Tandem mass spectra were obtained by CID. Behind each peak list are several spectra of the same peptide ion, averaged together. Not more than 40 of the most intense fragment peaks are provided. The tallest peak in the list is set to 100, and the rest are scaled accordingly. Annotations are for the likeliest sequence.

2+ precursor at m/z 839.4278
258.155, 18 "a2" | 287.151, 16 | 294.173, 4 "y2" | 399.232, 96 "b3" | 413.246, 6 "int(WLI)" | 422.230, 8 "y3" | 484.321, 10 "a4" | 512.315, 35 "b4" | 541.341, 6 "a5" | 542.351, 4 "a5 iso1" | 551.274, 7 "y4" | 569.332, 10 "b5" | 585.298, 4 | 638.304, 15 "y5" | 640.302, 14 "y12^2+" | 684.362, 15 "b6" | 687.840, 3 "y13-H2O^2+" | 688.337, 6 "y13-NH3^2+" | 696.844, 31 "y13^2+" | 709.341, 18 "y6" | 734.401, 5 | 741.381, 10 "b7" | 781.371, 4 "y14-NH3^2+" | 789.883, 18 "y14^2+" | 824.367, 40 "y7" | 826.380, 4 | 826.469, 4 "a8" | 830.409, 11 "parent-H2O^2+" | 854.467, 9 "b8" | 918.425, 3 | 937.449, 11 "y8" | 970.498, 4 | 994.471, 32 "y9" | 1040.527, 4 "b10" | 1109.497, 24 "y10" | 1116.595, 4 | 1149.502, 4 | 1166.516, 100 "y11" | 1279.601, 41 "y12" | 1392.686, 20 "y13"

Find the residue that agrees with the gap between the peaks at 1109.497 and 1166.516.
The step is 57.019; glycine (G) has residue mass 57.021 and matches it.

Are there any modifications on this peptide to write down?
No, none to report.

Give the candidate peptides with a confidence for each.
- VWLIGDGLDASEQFK | almost certain, 99%